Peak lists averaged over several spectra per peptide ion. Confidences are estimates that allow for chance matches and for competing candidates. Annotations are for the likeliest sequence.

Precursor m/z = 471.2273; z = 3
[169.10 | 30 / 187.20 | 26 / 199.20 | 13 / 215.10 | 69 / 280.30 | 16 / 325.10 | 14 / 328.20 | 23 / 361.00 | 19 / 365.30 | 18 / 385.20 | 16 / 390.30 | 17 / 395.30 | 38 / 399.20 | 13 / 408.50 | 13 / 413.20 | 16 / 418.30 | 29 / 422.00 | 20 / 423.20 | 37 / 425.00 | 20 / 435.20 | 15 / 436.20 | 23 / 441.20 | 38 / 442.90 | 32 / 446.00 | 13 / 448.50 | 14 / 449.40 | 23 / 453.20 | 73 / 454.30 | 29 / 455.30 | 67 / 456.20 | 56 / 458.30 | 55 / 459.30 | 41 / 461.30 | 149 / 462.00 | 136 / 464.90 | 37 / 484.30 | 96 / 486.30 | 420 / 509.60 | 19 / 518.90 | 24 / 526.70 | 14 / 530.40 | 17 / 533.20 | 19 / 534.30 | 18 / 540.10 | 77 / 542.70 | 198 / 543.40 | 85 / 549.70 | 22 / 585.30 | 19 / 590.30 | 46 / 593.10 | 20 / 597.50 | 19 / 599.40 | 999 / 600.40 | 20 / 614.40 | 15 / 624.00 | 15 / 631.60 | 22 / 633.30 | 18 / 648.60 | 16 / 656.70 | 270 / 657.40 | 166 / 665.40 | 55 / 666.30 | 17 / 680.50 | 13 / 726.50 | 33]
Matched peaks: 442.90 -> y6++, 486.30 -> y7++ +S, 542.70 -> y8++ +L, 599.40 -> y9++ +L, 656.70 -> y10++ +D, 215.10 -> b2 +VD, 328.20 -> b3 +L, 441.20 -> b4 +L, 187.20 -> a2
Best match: VDLLSYC(cam)YNHK [0.99]
Calculated mass: 1410.6602 Da
Share of listed intensity explained: 52%
Backbone bonds with an ion: 5 of 10
Protein match: tRNA threonylcarbamoyladenosine dehydratase (tcd1, O13861)
Species: Schizosaccharomyces pombe
Residues whose order the peaks leave open: Y6-K11

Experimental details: The sample is from Schizosaccharomyces pombe. Note that fragmentation was by CID. Low-resolution MS/MS; allow 0.5 m/z on fragment masses.